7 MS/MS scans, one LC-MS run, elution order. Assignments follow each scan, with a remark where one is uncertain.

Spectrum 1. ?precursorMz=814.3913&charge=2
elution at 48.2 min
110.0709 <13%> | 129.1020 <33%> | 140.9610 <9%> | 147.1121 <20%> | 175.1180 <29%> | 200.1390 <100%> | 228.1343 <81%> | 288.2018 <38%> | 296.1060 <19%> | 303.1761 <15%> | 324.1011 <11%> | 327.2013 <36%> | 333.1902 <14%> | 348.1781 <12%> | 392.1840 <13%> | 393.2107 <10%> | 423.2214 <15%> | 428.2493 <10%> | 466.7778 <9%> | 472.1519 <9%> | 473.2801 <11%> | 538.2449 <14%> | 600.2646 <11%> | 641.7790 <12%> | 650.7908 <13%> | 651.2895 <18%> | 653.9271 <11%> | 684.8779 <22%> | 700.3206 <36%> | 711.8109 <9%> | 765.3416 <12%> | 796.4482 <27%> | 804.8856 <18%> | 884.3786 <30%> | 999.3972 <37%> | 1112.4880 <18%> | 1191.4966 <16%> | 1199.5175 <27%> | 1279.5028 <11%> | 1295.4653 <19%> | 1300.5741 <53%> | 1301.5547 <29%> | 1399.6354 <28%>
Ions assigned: y1 at 175.1180, y2 at 303.1761, y7 at 884.3786, y8 at 999.3972, y9 at 1112.4880, y10 at 1199.5175, y10(2+) at 600.2646, y11 at 1300.5741, y11(2+) at 650.7908, y12 at 1399.6354, y12(2+) at 700.3206, b2 at 228.1343, b3 at 327.2013, b4 at 428.2493, y11-H2O(2+) at 641.7790, a2 at 200.1390, precursor-H2O(2+) at 804.8856, imm. H at 110.0709, y11(2+) M+1 at 651.2895
Best candidate: NIVTSLDGHEEEQR picked at isotope +1, 99%

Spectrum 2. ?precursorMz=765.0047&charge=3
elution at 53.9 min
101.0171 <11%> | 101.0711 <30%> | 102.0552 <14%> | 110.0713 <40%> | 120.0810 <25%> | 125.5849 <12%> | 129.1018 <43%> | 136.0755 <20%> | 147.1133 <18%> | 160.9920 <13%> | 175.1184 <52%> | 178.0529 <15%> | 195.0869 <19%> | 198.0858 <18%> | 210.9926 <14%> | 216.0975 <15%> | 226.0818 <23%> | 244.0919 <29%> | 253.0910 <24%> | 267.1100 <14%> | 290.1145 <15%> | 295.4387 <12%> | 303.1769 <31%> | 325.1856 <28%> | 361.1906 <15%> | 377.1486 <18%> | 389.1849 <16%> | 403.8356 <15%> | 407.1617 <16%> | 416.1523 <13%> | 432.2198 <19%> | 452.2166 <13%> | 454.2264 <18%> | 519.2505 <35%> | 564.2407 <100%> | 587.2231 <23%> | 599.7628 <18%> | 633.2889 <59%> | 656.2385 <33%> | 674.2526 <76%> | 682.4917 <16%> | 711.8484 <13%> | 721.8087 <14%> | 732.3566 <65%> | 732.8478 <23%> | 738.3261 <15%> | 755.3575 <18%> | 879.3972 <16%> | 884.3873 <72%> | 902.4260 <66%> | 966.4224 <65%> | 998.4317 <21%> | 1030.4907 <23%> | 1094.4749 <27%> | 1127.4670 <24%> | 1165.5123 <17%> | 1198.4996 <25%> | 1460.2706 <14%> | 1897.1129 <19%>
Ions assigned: y1 at 175.1184, y2 at 303.1769, y3 at 432.2198, y4 at 519.2505, y5 at 633.2889, y6 at 732.3566, y7 at 879.3972, y8 at 966.4224, y9 at 1094.4749, y10 at 1165.5123, b2 at 253.0910, b3 at 416.1523, b5 at 587.2231, b6 at 674.2526, b8 at 884.3873, b9 at 998.4317, b10 at 1127.4670, b10(2+) at 564.2407, b11 at 1198.4996, b11(2+) at 599.7628, y8-CH4SO at 902.4260, y9-CH4SO at 1030.4907, b6-H2O at 656.2385, b7-H2O(2+) at 377.1486, QS-H2O internal at 198.0858, QS internal at 216.0975, NE-H2O internal at 226.0818, NE internal at 244.0919, PLN internal at 325.1856, PLNE internal at 454.2264, imm. Q at 101.0711, imm. E at 102.0552, imm. H at 110.0713, imm. Y at 136.0755
Best candidate: HDYGNSPLNEAQSM(+15.99)VNSEQR picked at isotope +1, 99%

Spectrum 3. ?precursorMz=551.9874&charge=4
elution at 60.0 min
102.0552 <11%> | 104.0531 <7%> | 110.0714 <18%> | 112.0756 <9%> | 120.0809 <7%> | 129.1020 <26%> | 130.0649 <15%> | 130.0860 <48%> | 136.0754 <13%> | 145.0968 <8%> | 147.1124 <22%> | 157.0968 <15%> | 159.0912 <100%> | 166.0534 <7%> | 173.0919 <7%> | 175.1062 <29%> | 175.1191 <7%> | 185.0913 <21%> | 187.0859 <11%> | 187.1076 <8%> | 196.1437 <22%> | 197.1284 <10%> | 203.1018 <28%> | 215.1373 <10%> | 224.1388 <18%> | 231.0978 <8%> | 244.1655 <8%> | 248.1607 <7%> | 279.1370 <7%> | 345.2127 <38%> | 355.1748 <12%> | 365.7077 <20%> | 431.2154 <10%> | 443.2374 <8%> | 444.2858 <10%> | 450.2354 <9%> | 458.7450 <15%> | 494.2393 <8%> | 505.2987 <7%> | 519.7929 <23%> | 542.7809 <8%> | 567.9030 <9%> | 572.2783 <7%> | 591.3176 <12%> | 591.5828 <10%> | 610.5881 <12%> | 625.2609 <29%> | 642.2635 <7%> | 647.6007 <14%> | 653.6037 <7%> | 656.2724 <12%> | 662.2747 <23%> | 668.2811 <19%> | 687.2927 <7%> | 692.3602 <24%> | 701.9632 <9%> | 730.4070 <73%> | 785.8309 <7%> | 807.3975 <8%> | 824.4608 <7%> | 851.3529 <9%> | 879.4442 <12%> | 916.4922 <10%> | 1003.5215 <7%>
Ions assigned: y1 at 175.1191, y4 at 443.2374, y5 at 572.2783, y13(2+) at 785.8309, y14(2+) at 851.3529, y14(3+) at 567.9030, y15(3+) at 591.5828, y16(3+) at 625.2609, y17(3+) at 668.2811, y18(3+) at 701.9632, b2 at 203.1018, b2-H2O at 185.0913, a2 at 175.1062, imm. E at 102.0552, imm. M at 104.0531, imm. H at 110.0714, imm. Y at 136.0754
Best candidate: TTETAMAIHPTYYDENGPR, carrying a calcium ion in place of two protons (+37.947 Da) at an undetermined site, 90%

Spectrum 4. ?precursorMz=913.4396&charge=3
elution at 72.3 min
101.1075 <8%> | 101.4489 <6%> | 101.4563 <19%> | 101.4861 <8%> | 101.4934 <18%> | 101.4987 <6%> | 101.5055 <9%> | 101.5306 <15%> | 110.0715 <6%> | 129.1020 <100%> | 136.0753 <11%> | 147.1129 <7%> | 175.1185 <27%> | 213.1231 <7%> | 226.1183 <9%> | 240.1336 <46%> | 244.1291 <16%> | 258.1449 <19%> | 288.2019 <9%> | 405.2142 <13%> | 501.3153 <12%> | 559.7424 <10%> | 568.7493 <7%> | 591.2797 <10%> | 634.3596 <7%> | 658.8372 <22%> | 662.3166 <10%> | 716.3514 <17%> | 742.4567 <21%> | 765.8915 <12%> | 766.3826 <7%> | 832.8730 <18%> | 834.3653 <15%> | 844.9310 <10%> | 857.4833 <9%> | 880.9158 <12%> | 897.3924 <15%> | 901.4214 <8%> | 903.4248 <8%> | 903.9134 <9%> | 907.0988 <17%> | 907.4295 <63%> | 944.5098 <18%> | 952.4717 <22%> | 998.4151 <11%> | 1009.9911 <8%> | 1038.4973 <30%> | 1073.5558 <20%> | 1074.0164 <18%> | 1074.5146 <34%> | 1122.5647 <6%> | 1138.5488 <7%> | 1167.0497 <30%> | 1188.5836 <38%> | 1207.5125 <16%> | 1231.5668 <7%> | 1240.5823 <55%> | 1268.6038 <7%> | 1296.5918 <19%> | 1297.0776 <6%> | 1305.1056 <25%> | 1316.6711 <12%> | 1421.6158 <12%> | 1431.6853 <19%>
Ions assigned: y1 at 175.1185, y2 at 288.2019, y4 at 501.3153, y6 at 742.4567, y7 at 857.4833, y8 at 944.5098, y9 at 1073.5558, y10 at 1188.5836, y11 at 1316.6711, y11(2+) at 658.8372, y12 at 1431.6853, y12(2+) at 716.3514, y13(2+) at 765.8915, y15(2+) at 844.9310, y17(2+) at 952.4717, y18(2+) at 1009.9911, y19(2+) at 1038.4973, y20(2+) at 1074.0164, y21(2+) at 1138.5488, y22(2+) at 1167.0497, y23(2+) at 1240.5823, y24(2+) at 1305.1056, b2 at 258.1449, b3 at 405.2142, b5 at 591.2797, b6 at 662.3166, b8 at 834.3653, b11(2+) at 568.7493, b12 at 1207.5125, b14 at 1421.6158, b16(2+) at 832.8730, b17(2+) at 897.3924, b19(2+) at 998.4151, y23-H2O(2+) at 1231.5668, y24-NH3(2+) at 1296.5918, b2-H2O at 240.1336, b11-H2O(2+) at 559.7424, a1 at 101.1075, precursor-H2O(3+) at 907.0988, precursor-NH3(3+) at 907.4295, DK internal at 244.1291, y20(2+) M+1 at 1074.5146
Best candidate: KEFGEAGDSQSAVDKDESDLQNVIR picked at isotope +1, 99%

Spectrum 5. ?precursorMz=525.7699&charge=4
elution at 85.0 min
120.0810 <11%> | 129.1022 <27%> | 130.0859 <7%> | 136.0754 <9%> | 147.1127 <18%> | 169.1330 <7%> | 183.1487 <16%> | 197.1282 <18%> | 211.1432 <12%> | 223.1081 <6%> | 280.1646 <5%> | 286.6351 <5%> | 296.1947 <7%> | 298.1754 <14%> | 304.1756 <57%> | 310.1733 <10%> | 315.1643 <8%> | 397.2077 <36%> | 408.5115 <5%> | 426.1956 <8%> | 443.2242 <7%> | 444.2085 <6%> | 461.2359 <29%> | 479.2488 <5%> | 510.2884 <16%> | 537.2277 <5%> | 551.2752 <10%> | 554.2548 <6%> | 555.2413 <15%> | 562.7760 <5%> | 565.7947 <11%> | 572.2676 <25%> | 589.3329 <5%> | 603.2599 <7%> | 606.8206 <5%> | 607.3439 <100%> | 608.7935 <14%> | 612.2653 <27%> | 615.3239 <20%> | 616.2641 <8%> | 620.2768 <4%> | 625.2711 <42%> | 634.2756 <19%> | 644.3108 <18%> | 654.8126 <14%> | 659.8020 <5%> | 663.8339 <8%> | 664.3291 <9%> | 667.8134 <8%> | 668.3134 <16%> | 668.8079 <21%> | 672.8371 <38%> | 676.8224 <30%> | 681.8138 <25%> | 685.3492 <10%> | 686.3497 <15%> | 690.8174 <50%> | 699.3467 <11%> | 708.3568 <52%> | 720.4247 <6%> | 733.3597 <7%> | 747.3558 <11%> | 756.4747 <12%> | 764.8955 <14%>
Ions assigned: none made
Best candidate: no peptide assigned

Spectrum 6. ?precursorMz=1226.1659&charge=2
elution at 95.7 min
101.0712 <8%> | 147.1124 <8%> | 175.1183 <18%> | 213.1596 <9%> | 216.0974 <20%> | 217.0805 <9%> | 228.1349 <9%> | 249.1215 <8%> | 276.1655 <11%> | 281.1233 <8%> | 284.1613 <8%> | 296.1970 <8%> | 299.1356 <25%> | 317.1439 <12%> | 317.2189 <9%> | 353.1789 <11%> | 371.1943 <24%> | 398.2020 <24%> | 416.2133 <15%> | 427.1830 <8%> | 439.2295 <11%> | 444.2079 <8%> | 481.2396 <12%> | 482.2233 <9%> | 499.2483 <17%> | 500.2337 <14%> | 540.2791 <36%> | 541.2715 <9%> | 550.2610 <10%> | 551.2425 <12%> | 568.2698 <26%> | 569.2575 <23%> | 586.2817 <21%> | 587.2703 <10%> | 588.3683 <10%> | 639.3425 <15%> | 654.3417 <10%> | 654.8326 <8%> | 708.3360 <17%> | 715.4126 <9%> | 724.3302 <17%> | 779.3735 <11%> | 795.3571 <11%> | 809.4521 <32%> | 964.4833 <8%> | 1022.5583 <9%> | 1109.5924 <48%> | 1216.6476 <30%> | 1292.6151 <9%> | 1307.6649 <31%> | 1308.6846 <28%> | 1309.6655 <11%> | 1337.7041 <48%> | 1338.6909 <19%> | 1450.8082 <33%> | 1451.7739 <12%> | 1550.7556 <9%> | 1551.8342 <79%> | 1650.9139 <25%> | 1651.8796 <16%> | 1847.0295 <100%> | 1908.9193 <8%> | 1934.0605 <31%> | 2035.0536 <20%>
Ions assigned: y1 at 175.1183, y2 at 276.1655, y3 at 439.2295, y4 at 540.2791, y5 at 639.3425, y7 at 809.4521, y9 at 1022.5583, y10 at 1109.5924, y12 at 1337.7041, y13 at 1450.8082, y14 at 1551.8342, y15 at 1650.9139, y17 at 1847.0295, y18 at 1934.0605, b2 at 216.0974, b3 at 317.1439, b4 at 416.2133, b3-H2O at 299.1356, b4-H2O at 398.2020, b5-H2O at 499.2483, b5-NH3 at 500.2337, b6-H2O at 586.2817, b6-NH3 at 587.2703, a1 at 101.0712, precursor-H2O(2+) at 1216.6476, LV internal at 213.1596, SPV internal at 284.1613, PVV internal at 296.1970
Best candidate: QSTVTSPVVTLLDSNVGLVTYTR picked at isotope +1, 99%

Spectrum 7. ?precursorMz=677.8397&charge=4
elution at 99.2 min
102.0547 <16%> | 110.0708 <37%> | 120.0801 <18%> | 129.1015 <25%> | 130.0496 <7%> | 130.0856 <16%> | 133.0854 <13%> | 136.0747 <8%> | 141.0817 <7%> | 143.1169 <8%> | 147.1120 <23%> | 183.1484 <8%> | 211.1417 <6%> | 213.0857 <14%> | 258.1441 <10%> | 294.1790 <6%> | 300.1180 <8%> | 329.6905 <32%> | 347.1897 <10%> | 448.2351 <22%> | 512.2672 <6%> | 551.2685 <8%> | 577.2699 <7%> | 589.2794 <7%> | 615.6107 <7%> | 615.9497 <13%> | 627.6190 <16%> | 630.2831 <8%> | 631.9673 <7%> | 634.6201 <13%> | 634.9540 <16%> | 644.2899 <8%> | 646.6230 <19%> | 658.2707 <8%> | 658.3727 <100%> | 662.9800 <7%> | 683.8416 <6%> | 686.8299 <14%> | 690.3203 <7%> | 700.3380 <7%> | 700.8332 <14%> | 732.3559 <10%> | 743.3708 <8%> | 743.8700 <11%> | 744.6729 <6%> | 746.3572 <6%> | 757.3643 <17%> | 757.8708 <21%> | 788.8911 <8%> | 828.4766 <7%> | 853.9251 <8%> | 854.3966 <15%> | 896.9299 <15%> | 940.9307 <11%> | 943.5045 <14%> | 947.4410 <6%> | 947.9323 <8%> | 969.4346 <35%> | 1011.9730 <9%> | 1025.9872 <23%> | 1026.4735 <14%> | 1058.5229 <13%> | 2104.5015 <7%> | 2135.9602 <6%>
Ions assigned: y1 at 147.1120, y3 at 347.1897, y4 at 448.2351, y6 at 658.3727, y6(2+) at 329.6905, y8 at 828.4766, y9 at 943.5045, y10 at 1058.5229, b6 at 589.2794, b17(2+) at 940.9307, b18(2+) at 969.4346, b19(2+) at 1025.9872, y1-H2O at 129.1015, y1-NH3 at 130.0856, y2-H2O at 258.1441, IP-CO internal at 183.1484, IP internal at 211.1417, PITAE internal at 512.2672, imm. E at 102.0547, imm. H at 110.0708, imm. Y at 136.0747
Best candidate: STSELAVTY(+79.97)AALILHDDGIPITAEK, 60% / STSELAVT(+79.97)YAALILHDDGIPITAEK, 20%

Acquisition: The sample material stems from Marchantia polymorpha. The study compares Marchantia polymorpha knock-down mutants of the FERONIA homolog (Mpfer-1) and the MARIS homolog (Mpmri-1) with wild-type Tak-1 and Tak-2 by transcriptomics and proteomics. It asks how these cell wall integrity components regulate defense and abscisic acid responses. Sample conditions: run type: fraction series; material: thallus with rhizoids; pooled conditions: Tak-1, Tak-2, Mpfer-1, Mpmri-1; extract: strong cation exchange fractionation; fraction: SCX fraction 7. Enzyme: trypsin. Instrument: Q Exactive Plus, HCD.